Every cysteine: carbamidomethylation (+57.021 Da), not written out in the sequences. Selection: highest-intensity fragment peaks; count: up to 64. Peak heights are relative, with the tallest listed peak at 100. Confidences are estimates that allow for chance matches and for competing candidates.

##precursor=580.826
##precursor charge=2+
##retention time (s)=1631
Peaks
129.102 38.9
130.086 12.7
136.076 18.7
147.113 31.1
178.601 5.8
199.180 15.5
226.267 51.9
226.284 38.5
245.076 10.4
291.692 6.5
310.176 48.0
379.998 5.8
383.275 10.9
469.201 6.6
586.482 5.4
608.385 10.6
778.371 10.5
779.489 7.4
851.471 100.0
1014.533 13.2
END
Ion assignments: 147.11 (y1 +K); 310.18 (y2 +Y); 778.37 (y6); 383.28 (b3 +IIR); 608.39 (b5 +PQ); 851.47 (b7 +QD); 1014.53 (b8 +Y); 129.10 (y1-H2O); 130.09 (y1-NH3); 199.18 (a2); 469.20 (PQQD internal); 136.08 (Y immonium)
Ranking:
  IIRPQQDYK | near certain
PTMs: none
Formula: C52H85N15O15
Monoisotopic mass: 1159.6350 Da
Matched intensity: 71%
From protein: Citrate synthase (CHLRE_03g149100v5, A0A2K3DVJ7)
Species: Chlamydomonas reinhardtii

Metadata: Organisms in this study: Synechocystis sp. PCC 6803 and Chlamydomonas reinhardtii. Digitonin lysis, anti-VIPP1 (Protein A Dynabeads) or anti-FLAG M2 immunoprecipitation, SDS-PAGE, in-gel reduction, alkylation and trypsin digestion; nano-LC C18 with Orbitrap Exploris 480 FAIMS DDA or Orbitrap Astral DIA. Sample conditions: extract: co-immunoprecipitation eluate, in-gel trypsin digest. The sample was digested using trypsin. Fragmentation = HCD.